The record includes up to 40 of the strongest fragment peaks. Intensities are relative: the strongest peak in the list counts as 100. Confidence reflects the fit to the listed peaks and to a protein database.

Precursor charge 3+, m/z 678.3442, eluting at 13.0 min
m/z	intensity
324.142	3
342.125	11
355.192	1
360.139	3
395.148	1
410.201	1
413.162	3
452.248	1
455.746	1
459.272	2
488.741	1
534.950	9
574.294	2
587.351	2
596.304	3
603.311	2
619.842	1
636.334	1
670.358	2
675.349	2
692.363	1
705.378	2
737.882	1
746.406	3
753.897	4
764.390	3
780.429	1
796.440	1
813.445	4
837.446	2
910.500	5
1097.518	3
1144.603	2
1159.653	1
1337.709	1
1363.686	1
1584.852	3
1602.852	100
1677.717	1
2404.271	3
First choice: (+42.01)-SETAPPAPAASTPPEKPSAGK
Confidence in the match: probable
Runners-up: n/a
PTMs: acetylation on the N-terminus
Elemental formula: C88H141N23O32
Theoretical neutral mass: 2032.0113 Da
Explained intensity: 70%
Order taken from the database: S1-T3, P5-A7, P8-T12, P14-E15, K16-K21
Labelled peaks:
  587.351 y6
  813.445 y8
  910.500 y9
  1337.709 y14
  1602.852 y17
  837.446 y18^2
  360.139 b3
  1584.852 y17-H2O
  342.125 b3-H2O
  413.162 b4-H2O
  452.248 PPEK internal
  636.334 PPEKPS internal

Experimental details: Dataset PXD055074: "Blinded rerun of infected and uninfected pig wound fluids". Derived from Sus scrofa domesticus. The sample: material: wound fluid from dressing; time: 24 hours post infection (day 1); extract: endogenous peptides (30 kDa filtrate). Proteolytic enzyme: trypsin. The data come from timsTOF HT.